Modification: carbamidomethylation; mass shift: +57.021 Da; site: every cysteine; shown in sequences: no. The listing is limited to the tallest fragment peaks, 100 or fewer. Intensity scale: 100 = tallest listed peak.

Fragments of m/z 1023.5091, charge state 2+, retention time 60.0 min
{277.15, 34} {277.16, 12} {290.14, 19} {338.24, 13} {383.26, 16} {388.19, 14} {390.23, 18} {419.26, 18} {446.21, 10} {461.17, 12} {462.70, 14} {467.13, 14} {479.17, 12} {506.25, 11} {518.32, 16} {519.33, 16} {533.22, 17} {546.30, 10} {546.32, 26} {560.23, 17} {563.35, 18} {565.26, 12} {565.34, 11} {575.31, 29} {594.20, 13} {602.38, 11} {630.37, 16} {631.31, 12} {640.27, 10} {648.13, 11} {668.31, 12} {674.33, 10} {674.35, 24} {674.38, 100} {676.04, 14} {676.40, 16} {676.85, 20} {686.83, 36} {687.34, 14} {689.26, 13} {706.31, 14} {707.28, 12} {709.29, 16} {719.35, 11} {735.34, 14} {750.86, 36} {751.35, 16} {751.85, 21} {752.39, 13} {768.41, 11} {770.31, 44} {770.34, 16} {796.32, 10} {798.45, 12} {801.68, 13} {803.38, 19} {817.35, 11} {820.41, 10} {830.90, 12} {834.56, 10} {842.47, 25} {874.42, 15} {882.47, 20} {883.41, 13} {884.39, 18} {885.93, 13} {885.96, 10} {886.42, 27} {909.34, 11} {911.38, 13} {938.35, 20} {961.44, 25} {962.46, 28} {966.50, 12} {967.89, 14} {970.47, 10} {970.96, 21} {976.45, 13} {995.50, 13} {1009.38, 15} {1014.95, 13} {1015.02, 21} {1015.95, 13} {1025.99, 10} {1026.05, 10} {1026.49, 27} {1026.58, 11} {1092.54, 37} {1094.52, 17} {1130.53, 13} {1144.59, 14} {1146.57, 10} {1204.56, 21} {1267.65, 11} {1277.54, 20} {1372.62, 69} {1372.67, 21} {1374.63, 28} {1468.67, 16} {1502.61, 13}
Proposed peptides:
#1 YLLGVQPAWGSAEAVDVDR	near certain
Modifications: none; Chemical formula: C92H140N24O29; Calculated mass: 2045.0218 Da; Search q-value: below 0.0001
Peak identities: {"b2": 277.16, "y2": 290.14, "b3": 390.23, "b5": 546.32, "y6": 674.35, "b6": 674.38, "y13^2": 686.83, "y14^2": 750.86, "y7": 803.38, "b8": 842.47, "y8": 874.42, "y9": 961.44, "p-NH3^2": 1015.02, "y11": 1204.56, "y13": 1372.62, "b13": 1372.67}

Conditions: Recorded for this sample: organism: Macaca fascicularis; material: sperm. Proteins were proteolysed with trypsin. The data come from timsTOF Pro.